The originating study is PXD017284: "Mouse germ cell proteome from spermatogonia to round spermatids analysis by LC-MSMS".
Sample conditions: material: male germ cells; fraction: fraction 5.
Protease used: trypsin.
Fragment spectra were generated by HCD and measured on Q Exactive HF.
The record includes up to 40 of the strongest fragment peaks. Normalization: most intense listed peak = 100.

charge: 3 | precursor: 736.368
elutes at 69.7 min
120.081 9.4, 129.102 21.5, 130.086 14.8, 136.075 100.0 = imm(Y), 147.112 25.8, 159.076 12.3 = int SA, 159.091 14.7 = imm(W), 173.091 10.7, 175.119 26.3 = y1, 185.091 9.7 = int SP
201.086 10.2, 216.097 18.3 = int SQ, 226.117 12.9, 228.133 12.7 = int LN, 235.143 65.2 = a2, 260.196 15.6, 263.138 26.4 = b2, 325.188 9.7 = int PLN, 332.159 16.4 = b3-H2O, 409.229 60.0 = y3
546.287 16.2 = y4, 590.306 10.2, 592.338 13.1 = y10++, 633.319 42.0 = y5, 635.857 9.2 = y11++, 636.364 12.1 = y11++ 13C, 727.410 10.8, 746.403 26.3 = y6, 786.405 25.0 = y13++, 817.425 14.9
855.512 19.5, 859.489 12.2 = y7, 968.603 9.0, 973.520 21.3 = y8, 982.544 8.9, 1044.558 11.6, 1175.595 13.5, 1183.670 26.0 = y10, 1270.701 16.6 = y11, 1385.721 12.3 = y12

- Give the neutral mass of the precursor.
  Mass (neutral) 2206.082 Da, computed as (m/z − 1.00728) × 3.

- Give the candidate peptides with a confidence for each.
  VYSASQWDSPLNLISHPHR (0.99)